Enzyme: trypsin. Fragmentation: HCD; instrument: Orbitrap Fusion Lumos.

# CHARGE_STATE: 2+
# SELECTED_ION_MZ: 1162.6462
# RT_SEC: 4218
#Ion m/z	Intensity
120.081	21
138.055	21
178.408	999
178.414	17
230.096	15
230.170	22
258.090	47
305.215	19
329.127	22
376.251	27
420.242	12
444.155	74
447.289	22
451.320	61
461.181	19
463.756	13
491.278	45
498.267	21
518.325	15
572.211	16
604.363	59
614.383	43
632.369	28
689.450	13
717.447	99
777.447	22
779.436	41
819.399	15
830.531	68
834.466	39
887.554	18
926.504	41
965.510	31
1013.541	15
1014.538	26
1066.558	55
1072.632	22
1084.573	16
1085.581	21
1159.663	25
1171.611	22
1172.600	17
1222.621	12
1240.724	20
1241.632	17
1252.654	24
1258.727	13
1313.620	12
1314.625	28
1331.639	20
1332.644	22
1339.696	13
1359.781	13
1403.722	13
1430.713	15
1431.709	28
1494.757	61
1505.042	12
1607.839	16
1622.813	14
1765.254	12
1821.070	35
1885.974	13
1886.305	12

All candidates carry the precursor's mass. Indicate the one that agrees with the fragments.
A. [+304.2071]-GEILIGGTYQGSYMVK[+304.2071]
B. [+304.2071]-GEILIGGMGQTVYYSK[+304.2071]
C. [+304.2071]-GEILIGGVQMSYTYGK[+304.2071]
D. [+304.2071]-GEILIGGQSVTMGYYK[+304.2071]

D: [+304.2071]-GEILIGGQSVTMGYYK[+304.2071].

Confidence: secure
Assignments: 305.22 is tag ion | 451.32 is y1 | 491.28 is b2 | 604.36 is b3 | 614.38 is y2 | 689.45 is a4 | 717.45 is b4 | 777.45 is y3 | 830.53 is b5 | 834.47 is y4 | 887.55 is b6 | 965.51 is y5 | 1066.56 is y6 | 1072.63 is b8 | 1159.66 is b9 | 1240.72 is b10-H2O | 1252.65 is y8 | 1258.73 is b10 | 1359.78 is b11 | 1494.76 is y11 | 1607.84 is y12